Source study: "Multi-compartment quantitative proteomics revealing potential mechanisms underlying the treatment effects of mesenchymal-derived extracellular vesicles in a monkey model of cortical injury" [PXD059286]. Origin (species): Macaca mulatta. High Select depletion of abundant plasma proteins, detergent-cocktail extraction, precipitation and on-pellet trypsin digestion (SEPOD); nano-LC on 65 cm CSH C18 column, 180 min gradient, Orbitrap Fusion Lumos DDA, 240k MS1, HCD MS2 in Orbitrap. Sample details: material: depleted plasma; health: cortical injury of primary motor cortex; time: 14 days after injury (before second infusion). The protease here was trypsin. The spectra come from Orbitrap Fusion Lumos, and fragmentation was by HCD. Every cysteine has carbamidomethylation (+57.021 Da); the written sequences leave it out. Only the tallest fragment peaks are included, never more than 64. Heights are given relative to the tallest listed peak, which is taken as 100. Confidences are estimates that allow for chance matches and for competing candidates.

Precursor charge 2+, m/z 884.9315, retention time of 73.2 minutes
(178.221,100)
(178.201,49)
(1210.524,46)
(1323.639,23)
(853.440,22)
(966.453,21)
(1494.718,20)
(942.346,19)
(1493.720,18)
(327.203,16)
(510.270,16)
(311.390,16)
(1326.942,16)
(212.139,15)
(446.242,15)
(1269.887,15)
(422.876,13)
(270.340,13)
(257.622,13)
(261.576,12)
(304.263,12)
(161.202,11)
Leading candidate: M[+15.9949]KGLIDEVNQDFTSR
Est. probability: 0.90
Modified residues: oxidation on M1
Precursor mass error: +1.3 ppm
Matched intensity: 35%
Backbone bonds with an ion: 5 of 14
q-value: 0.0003
Order not fixed by the main ion series: M1-K2, G3-L4, D6-E7, V8-D11, F12-R15
Identified fragments:
(178.221,100) "?"
(178.201,49) "?"
(1210.524,46) "y10+"
(1323.639,23) "y11+"
(853.440,22) "?"
(966.453,21) "y8+"
(1494.718,20) "y13+ isotope"
(942.346,19) "?"
(1493.720,18) "y13+"
(327.203,16) "?"
(510.270,16) "y4+"
(311.390,16) "?"
(1326.942,16) "?"
(212.139,15) "b2-CH4SO+"
(446.242,15) "b4+"
(1269.887,15) "?"
(422.876,13) "?"
(270.340,13) "?"
(257.622,13) "?"
(261.576,12) "?"
(304.263,12) "?"
(161.202,11) "?"